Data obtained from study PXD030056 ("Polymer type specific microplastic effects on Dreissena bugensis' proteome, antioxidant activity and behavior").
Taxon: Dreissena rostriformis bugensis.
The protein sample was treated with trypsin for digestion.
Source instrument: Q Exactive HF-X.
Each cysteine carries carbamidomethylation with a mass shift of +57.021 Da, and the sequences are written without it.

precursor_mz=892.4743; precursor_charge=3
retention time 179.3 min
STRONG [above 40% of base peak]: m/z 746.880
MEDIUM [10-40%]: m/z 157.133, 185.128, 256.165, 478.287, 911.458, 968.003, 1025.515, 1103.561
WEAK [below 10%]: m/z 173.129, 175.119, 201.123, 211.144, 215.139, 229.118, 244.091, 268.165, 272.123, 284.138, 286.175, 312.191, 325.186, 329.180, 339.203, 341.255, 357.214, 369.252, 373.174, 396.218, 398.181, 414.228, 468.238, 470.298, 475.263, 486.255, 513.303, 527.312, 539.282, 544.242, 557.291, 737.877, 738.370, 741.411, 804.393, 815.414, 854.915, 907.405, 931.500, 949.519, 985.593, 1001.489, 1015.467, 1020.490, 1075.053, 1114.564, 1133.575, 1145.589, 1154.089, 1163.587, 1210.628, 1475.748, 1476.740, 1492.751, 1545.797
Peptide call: ALALTGVDILTDPSLMDAITADFRR
Posterior probability: 0.99
Mods: none | Matched intensity: 83% | Cleavages seen: 14 of 24 | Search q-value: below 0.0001
Annotated peaks: 157.13 [a(2)]; 173.13 [internal-SL-28]; 175.12 [y(1)]; 185.13 [b(2)]; 201.12 [internal-SL]; 215.14 [internal-LT]; 229.12 [internal-DI]; 256.17 [b(3)]; 268.17 [internal-ALT-18]; 272.12 [internal-GVD]; 286.18 [internal-ALT]; 341.26 [a(4)]; 357.21 [internal-AITA]; 369.25 [b(4)]; 373.17 [internal-TGVD]; 470.30 [b(5)]; 475.26 [y(8)(2+)]; 478.29 [y(3)]; 527.31 [b(6)]; 544.24 [internal-PSLMD]; 737.88 [y(13)-18(2+)]; 738.37 [y(13)-17(2+)]; 741.41 [b(8)]; 746.88 [y(13)(2+)]; 804.39 [y(14)(2+)]; 854.92 [y(15)(2+)]; 911.46 [y(16)(2+)]; 931.50 [y(8)-18]; 949.52 [y(8)]; 968.00 [y(17)(2+)]; 1025.52 [y(18)(2+)]; 1075.05 [y(19)(2+)]; 1103.56 [y(20)(2+)]; 1154.09 [y(21)(2+)]; 1210.63 [y(22)(2+)]; 1492.75 [y(13)]